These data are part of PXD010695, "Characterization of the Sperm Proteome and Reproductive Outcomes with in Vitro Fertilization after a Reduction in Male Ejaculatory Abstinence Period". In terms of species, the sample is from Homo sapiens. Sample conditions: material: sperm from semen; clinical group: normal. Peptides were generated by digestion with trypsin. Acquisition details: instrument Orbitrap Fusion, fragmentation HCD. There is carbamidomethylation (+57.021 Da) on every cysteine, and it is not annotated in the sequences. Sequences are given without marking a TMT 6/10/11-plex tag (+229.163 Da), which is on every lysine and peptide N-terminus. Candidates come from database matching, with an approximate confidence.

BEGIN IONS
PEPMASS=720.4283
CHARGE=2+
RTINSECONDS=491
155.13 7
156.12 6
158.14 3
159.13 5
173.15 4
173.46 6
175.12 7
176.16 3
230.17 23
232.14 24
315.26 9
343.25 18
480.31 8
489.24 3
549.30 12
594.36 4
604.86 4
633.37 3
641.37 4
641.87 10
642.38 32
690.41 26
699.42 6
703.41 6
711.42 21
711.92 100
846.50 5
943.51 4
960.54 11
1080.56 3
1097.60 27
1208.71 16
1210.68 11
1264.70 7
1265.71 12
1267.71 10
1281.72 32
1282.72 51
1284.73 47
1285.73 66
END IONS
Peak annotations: precursor-NH3++ (711.92) | y7 (1097.60) | y2 (232.14) | whole tag (230.17) | precursor-H2O++ (711.42) | b1 (343.25) | b6 (1208.71) | y7++ (549.30) | y6 (960.54) | a1 (315.26) | b2 (480.31) | y1 (175.12) | y5 (846.50) | y6-NH3 (943.51) | b6++ (604.86) | b3 (594.36) | y4 (489.24) | b7++ (633.37)
Putative peptide: LHNKQEGR
Probability correct: 0.99
Modifications: only the fixed ones; Chemical formula: C56[13C]8H108N18[15N]2O17; Backbone bonds with an ion: 6 of 7; Order not fixed by the main ion series: Q5-E6